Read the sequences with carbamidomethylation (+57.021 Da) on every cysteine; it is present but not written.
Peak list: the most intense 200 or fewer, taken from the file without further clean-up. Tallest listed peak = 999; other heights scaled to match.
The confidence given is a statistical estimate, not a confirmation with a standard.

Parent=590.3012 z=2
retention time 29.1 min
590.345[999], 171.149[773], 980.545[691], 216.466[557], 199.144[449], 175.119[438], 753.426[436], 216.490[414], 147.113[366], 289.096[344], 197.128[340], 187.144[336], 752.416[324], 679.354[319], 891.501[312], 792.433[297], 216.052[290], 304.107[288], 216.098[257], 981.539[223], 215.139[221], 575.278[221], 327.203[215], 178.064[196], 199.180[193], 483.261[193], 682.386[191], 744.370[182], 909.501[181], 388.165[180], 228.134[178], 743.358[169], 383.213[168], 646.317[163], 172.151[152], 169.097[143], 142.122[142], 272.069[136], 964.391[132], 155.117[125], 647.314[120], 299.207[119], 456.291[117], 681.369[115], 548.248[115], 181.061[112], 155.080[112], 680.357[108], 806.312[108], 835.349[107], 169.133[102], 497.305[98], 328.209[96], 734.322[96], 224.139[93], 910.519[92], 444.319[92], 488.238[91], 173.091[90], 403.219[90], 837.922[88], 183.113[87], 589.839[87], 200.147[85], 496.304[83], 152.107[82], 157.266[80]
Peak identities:
y1	175.119
b2-NH3	272.069
b2	289.096
b3	388.165
y6	679.354
y6 13C	680.357
y7	792.433
y8	891.501
Top hit: CQVIYNGGIR
Reliability: 90%
Mods: only the fixed ones
Intensity explained: 15%
Cleavages seen: 4 of 9
Protein: Arsenite methyltransferase (AS3MT, A0A3Q1N140)
Location: 271-280
Protein's organism: Bos taurus
Neutral mass: 1178.588 Da

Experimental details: The sample is from Bos taurus. The digestion used trypsin. MS2 spectra: HCD, acquired on Q Exactive HF.